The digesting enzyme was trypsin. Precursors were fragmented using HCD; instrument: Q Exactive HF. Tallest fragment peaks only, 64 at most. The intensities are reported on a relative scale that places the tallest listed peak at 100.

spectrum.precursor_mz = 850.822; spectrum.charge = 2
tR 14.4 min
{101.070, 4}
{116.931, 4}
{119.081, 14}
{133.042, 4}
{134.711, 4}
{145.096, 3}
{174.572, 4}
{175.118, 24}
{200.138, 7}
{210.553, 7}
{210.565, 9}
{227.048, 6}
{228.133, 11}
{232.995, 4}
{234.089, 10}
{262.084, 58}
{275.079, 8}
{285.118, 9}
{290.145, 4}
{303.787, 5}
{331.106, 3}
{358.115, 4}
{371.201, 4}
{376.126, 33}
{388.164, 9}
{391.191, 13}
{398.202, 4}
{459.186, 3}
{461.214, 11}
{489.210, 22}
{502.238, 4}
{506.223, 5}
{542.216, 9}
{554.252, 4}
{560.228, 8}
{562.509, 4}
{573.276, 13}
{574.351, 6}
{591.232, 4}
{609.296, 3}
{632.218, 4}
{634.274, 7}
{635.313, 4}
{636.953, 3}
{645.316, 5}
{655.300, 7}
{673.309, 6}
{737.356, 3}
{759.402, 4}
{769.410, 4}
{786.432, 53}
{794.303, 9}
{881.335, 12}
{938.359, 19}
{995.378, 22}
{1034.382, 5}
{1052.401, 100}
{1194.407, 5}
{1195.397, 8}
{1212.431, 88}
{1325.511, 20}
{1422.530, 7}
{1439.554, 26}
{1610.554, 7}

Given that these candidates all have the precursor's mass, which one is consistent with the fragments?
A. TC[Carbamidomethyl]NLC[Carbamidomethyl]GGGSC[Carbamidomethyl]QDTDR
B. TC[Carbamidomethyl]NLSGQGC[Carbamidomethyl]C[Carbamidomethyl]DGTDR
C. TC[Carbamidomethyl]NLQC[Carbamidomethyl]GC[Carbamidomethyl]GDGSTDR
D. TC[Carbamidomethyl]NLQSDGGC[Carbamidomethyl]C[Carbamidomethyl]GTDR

The answer is TC[Carbamidomethyl]NLC[Carbamidomethyl]GGGSC[Carbamidomethyl]QDTDR, option A. Matched b and y ion counts: 16 for A, 9 for B, 9 for C and 9 for D.

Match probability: 0.99
Peak identities: immonium Q = 101.070, immonium C(cam) = 133.042, y(1) = 175.118, internal NL-CO = 200.138, internal NL = 228.133, a(2) = 234.089, b(2) = 262.084, internal C[Carbamidomethyl]N = 275.079, y(2) = 290.145, b(3)-H2O = 358.115, b(3) = 376.126, internal C[Carbamidomethyl]NL = 388.164, y(3) = 391.191, a(4) = 461.214, b(4) = 489.210, y(4) = 506.223, b(5)-NH3 = 632.218, y(5) = 634.274, y(6) = 794.303, y(7) = 881.335, y(8) = 938.359, y(9) = 995.378, y(10)-H2O = 1034.382, y(10) = 1052.401, y(11)-NH3 = 1195.397, y(11) = 1212.431, y(12) = 1325.511, y(13)-NH3 = 1422.530, y(13) = 1439.554